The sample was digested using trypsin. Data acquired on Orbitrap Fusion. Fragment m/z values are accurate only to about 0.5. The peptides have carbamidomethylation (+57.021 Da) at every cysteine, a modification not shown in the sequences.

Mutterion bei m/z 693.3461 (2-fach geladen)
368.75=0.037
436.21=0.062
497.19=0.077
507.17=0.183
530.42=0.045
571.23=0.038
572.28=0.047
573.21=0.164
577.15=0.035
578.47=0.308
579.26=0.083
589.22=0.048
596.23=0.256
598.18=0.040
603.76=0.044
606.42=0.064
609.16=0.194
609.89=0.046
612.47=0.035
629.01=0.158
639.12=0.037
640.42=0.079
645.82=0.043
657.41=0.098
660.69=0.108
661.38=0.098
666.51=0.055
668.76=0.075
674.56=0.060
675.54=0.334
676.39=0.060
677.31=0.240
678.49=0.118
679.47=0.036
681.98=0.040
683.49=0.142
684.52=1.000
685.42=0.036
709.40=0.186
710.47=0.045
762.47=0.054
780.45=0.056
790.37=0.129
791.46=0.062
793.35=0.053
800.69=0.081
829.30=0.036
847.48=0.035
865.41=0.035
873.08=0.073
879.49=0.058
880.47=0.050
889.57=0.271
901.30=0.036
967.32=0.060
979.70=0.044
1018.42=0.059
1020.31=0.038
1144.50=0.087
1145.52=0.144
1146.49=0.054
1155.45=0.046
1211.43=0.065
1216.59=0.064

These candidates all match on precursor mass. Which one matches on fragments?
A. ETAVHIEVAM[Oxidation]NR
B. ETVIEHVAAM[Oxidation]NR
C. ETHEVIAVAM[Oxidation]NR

Select C (ETHEVIAVAM[Oxidation]NR). The number of matched b and y ions is 9 for A, 11 for B and 16 for C.

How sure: 0.99
Peak assignments: 436.21: y3, 507.17: y4, 677.31: y6, 790.37: y7, 889.57: y8, 1018.42: y9, 578.47: y10++, 629.01: y11++, 497.19: b4, 596.23: b5, 709.40: b6, 780.45: b7, 879.49: b8, 589.22: y5-NH3, 684.52: prec-H2O++, 678.49: y6 isotope, 710.47: b6 isotope, 791.46: y7 isotope